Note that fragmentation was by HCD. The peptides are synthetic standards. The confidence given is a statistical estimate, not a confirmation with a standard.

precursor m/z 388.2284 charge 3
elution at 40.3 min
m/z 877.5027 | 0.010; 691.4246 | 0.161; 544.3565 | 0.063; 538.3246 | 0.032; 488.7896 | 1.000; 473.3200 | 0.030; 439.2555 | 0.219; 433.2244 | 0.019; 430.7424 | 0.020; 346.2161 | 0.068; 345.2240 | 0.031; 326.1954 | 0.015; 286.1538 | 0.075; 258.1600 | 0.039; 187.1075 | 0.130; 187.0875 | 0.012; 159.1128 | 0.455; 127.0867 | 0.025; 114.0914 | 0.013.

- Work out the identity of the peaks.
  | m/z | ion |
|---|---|
| 159.1128 | a2 |
| 187.1075 | b2 |
| 258.1600 | int(VW-CO) |
| 286.1538 | int(VW) |
| 326.1954 | y8+++ |
| 345.2240 | y3 |
| 346.2161 | y6++ |
| 430.7424 | y7-NH3++ |
| 433.2244 | int(VWF) |
| 439.2555 | y7++ |
| 473.3200 | y4 |
| 488.7896 | y8++ |
| 538.3246 | y9++ |
| 544.3565 | y5 |
| 691.4246 | y6 |
| 877.5027 | y7 |

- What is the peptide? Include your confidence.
  SVVWFAKGLR
Confidence: confident, 99%
Alternatives: none found